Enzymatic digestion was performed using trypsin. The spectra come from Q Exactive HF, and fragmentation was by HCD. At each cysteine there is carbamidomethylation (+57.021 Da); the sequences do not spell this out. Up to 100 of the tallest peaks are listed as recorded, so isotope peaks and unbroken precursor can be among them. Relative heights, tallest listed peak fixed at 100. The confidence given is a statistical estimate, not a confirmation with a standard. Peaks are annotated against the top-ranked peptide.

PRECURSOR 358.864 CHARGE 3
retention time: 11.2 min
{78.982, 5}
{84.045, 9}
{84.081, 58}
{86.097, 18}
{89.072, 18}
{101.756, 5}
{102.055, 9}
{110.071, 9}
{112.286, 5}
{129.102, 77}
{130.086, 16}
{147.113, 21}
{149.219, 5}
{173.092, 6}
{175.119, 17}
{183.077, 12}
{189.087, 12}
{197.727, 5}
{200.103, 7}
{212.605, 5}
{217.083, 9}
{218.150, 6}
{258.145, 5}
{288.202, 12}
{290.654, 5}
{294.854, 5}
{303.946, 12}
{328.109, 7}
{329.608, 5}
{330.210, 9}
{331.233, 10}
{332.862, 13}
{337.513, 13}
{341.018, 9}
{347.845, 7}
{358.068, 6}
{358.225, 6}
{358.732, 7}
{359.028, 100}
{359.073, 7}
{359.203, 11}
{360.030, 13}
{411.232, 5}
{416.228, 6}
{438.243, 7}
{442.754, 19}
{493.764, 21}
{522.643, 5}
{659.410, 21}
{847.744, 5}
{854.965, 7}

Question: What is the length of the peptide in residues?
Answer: A total of 10 residues.

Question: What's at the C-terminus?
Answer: K (lysine).

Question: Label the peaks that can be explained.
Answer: 147.113 y1; 218.150 y2; 331.233 y3; 659.410 y6; 330.210 y6++; 438.243 y8++; 200.103 b2; 129.102 y1-H2O; 130.086 y1-NH3; 493.764 y9-NH3++; 183.077 b2-NH3; 84.045 immonium E-H2O; 84.081 immonium K-NH3; 86.097 immonium L/I; 102.055 immonium E

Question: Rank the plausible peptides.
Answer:
  AQSEAEKLAK | 0.99

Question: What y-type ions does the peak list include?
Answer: y1, y2, y3, y6 and y8.

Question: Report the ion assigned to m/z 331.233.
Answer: m/z 331.233, ion y3, the last 3 residues (LAK), charge 1+.